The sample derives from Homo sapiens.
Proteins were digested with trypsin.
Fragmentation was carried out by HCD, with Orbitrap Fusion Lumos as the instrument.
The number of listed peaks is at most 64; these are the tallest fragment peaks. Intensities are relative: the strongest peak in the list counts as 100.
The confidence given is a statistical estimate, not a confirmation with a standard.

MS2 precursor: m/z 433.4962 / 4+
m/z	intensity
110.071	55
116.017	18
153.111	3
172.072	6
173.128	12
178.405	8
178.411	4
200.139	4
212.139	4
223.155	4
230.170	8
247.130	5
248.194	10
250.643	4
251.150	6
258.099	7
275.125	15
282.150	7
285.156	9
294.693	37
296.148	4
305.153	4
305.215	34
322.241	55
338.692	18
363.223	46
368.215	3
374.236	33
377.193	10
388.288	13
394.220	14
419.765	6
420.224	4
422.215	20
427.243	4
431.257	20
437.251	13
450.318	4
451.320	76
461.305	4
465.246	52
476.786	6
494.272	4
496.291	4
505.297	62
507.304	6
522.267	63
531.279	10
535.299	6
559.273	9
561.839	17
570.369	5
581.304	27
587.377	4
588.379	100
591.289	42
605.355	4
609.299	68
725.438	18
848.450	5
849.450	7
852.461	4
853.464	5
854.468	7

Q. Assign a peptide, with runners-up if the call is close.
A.
* (+304.21)-C(+57.02)GSLGNIHHK(+304.21) (high)

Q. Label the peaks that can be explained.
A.
- immonium H, 110.071
- internal GN, 172.072
- internal IH-CO, 223.155
- internal HH-CO, 247.130
- internal IH, 251.150
- internal HH, 275.125
- internal LGN, 285.156
- y2^2, 294.693
- intact tag, 305.215
- y3^2, 363.223
- y4^2, 419.765
- internal GNIH, 422.215
- a1, 437.251
- y1, 451.320
- b1, 465.246
- y5^2, 476.786
- a2, 494.272
- y6^2, 505.297
- b2, 522.267
- y7^2, 561.839
- y2-H2O, 570.369
- a3, 581.304
- y2, 588.379
- b3-H2O, 591.289
- y8^2, 605.355
- b3, 609.299
- y3, 725.438

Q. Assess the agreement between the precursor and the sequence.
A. By calculation the m/z is 433.4959, which means an error of +0.8 ppm.

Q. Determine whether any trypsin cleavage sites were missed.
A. No missed cleavages.

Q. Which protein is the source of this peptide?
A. Microtubule-associated protein tau (MAPT, P10636), residues 639 to 648.

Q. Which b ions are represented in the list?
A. b1, b2 and b3.